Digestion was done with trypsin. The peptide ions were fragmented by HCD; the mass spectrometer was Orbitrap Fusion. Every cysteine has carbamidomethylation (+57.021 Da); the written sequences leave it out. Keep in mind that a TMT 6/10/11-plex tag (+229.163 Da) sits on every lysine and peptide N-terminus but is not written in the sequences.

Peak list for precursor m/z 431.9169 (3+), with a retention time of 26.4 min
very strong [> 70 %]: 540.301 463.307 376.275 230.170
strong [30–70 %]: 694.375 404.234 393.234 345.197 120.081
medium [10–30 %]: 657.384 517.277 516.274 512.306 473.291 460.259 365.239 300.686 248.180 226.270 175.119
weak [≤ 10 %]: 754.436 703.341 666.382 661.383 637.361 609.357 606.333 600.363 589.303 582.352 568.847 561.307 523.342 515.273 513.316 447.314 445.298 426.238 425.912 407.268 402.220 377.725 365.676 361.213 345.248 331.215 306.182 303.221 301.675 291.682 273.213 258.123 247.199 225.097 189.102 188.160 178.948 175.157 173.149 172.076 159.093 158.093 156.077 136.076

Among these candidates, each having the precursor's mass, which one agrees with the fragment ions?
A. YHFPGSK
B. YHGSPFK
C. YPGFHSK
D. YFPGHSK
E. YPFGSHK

D fits best.

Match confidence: 99%
Annotated peaks:
y1: 376.275
y2: 463.307
y3: 600.363
y3++: 300.686
y4: 657.384
y5: 754.436
y5++: 377.725
b1: 393.234
b2: 540.301
b3: 637.361
b4: 694.375
y2-H2O: 445.298
y3-H2O: 582.352
y3-H2O++: 291.682
a1: 365.239
a2: 512.306
a3: 609.357
a4: 666.382
prec-H2O+++: 425.912
prec-NH3+++: 426.238
internal HS: 225.097
immonium F: 120.081
immonium Y: 136.076
whole tag: 230.170